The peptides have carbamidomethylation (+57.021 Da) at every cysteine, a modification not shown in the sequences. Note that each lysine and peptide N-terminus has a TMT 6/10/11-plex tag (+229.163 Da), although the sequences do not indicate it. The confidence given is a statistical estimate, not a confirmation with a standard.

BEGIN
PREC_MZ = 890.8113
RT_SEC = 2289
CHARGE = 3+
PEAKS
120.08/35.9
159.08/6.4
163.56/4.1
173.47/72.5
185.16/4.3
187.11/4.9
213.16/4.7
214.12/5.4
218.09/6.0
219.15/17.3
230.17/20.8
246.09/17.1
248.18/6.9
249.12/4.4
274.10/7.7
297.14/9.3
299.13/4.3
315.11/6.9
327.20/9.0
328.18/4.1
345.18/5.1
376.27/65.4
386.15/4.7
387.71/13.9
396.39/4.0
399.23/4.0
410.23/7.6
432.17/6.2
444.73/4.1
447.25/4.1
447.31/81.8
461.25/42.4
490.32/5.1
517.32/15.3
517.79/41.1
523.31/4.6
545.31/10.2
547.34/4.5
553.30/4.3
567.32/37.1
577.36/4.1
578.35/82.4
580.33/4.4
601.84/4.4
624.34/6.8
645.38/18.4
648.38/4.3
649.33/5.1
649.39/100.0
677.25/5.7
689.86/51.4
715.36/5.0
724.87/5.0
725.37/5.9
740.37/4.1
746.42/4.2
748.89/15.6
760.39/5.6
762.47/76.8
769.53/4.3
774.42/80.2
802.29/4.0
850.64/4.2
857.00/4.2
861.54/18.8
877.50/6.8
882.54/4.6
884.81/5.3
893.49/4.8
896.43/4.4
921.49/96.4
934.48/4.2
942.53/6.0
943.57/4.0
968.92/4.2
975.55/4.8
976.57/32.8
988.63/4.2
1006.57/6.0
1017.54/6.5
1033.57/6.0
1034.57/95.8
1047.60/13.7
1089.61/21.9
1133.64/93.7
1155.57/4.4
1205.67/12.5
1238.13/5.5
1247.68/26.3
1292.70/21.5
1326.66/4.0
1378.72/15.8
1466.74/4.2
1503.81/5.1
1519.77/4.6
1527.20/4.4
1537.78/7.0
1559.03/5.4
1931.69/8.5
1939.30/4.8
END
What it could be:
#1 STVQEFLVNMSASADVLAMAK | 0.99
Chemical formula: C111[13C]8H198N26[15N]2O36S2
Explained intensity: 65%
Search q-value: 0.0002
Source protein: Cytochrome b-c1 complex subunit Rieske, mitochondrial (CTHT_0036520, G0S7E0)
Position in protein: 91-111
Taxon: Chaetomium thermophilum
Residues the ladder does not order: S1-V3, A12-S13
Fragment assignments: 376.27 y1, 447.31 y2, 578.35 y3, 649.39 y4, 762.47 y5, 861.54 y6, 976.57 y7, 1047.60 y8, 1205.67 y10, 1292.70 y11, 1537.78 y13, 517.32 b3, 645.38 b4, 774.42 b5, 921.49 b6, 1034.57 b7, 1133.64 b8, 1247.68 b9, 1378.72 b10, 760.39 y13-H2O²⁺, 1017.54 b7-NH3, 1519.77 b12-NH3, 746.42 a5, 893.49 a6, 1006.57 a7, 884.81 precursor-H2O³⁺, 159.08 int. SA, 185.16 int. LV-CO, 213.16 int. LV, 214.12 int. VN, 218.09 int. NM-CO, 246.09 int. NM, 274.10 int. SAD, 327.20 int. LVN, 328.18 int. DVL, 120.08 imm. F, 230.17 tag ion

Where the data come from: Source species: Thermochaetoides thermophila. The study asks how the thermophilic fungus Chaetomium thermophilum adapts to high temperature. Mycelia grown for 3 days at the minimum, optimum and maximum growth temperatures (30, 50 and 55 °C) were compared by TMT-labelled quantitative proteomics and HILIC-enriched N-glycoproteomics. Sample details: strain: CGMCC 3.17990; material: mycelium; medium: CCM medium; time: 3 days growth; temperature: 30, 50 and 55 °C mixed in one TMT set; fraction: 3. The proteins were cleaved with trypsin. Tandem mass spectra were obtained on Q Exactive Plus by means of HCD fragmentation.